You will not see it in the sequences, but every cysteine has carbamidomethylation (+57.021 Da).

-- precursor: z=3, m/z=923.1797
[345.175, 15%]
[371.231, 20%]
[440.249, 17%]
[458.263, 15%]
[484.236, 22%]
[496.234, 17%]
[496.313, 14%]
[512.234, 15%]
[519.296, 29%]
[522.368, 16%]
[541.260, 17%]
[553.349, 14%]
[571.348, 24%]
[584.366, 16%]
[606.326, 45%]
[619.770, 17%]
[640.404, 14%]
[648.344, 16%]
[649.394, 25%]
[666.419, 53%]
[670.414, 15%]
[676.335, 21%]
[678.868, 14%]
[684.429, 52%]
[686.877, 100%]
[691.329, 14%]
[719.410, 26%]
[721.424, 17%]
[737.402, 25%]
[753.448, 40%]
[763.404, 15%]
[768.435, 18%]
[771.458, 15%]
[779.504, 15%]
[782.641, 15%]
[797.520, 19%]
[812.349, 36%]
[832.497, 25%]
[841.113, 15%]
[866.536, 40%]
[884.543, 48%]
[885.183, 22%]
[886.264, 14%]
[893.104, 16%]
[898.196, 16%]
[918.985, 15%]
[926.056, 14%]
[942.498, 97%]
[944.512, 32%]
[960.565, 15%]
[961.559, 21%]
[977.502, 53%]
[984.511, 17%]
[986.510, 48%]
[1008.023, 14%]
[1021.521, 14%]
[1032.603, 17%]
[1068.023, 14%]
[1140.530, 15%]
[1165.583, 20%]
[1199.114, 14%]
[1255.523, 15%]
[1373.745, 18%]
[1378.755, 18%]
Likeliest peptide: SLGLSLLLSPPESTPSDIQILSSVWK 50% / SLGLSLLLSPPESTPSDLQILSSVWK 50%
Fragment ions (top candidate): [(519.296, "y4"), (606.326, "y5"), (719.410, "y6"), (832.497, "y7"), (960.565, "y8"), (686.877, "y12++"), (737.402, "y13++"), (942.498, "y17++"), (371.231, "b4"), (458.263, "b5"), (571.348, "b6"), (684.429, "b7"), (797.520, "b8"), (884.543, "b9"), (977.502, "y18-NH3++"), (440.249, "b5-H2O"), (666.419, "b7-H2O"), (779.504, "b8-H2O"), (866.536, "b9-H2O"), (512.234, "internal PPEST"), (541.260, "internal PSDIQ")]

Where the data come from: The specimen is from Adineta vaga. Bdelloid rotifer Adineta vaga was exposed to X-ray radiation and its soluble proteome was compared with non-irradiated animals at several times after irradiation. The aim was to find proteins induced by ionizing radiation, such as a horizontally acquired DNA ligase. Recorded for this sample: material: whole animal soluble protein extract. Digested with trypsin. MS/MS acquired on timsTOF Pro.